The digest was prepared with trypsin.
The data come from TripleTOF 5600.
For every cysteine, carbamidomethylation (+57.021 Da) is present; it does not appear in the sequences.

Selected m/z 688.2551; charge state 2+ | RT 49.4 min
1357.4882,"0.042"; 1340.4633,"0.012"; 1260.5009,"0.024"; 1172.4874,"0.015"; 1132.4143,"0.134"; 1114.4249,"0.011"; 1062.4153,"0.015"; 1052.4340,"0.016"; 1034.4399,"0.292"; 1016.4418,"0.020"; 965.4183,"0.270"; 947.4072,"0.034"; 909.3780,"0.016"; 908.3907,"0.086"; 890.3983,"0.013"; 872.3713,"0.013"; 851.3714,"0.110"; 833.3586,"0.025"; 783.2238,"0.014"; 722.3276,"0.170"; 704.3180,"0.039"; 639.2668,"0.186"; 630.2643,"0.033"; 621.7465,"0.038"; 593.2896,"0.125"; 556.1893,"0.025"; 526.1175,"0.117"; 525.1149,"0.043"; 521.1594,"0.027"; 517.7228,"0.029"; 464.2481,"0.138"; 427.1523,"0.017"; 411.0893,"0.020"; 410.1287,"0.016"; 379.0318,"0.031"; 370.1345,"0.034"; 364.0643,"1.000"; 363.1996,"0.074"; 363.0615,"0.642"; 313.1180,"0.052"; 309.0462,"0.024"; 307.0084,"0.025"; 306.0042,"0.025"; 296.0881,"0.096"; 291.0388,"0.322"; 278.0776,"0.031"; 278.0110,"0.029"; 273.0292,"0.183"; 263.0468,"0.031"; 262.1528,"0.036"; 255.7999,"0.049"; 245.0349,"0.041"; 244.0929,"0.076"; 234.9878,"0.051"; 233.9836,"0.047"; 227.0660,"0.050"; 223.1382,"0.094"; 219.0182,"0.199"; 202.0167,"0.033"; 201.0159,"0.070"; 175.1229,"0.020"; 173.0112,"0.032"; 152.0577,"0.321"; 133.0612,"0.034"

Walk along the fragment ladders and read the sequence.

Precursor m/z = 688.2551, charge = 2+, neutral mass = 1374.496 Da.

y ions: C-terminus first, starting mass water plus a proton (19.018):
y2 262.1528: +243.1350 = a gap that may be D + K, or R + S (this step gives no order)
y3 363.1996: +101.0468 = T
y4 464.2481: +101.0485 = T
y5 593.2896: +129.0415 = E
y6 722.3276: +129.0380 = E
y7 851.3714: +129.0438 = E
y8 908.3907: +57.0193 = G
y9 965.4183: +57.0276 = G
y10 1132.4143: +166.9960 = S(+79.97)
Remaining mass between the last y ion and MH+: 243.09 = a gap that may be D + Q, or E + N, or G + W (this step gives no order)

The b ions, taken from the N-terminus, build up from a proton (1.007):
b2 244.0929: +243.0856 = a gap that may be D + Q, or E + N, or G + W (this step gives no order)
b3 411.0893: +166.9964 = S(+79.97)
b 783.2238: +372.1345 = a gap, left open

Result: [243.0856 Da]S(ph)GGEEETT[243.1350 Da], incomplete where a mass is shown.

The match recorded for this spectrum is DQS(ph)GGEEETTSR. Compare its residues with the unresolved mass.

DQ accounts for the 243.0856 gap (calc. 243.086).
SR accounts for the 243.1350 gap (calc. 243.133).
Calculated mass 1374.494 Da; observed 1374.496 Da.

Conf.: 99%
Fragment assignments: y2 = 262.15, y3 = 363.20, y4 = 464.25, y5 = 593.29, y6 = 722.33, y7 = 851.37, y8 = 908.39, y9 = 965.42, y10 = 1132.41, b2 = 244.09, b3 = 411.09, b7 = 783.22, y6-H2O = 704.32, y7-H2O = 833.36, y8-H2O = 890.40, y9-H2O = 947.41, y10-H3PO4 = 1034.44, y10-H2O = 1114.42, y10-H3PO4++ = 517.72, y11-H2O++ = 621.75, b2-NH3 = 227.07, b3-H3PO4 = 313.12, b4-H3PO4 = 370.13, b5-H3PO4 = 427.15, b6-H3PO4 = 556.19, precursor-H3PO4++ = 639.27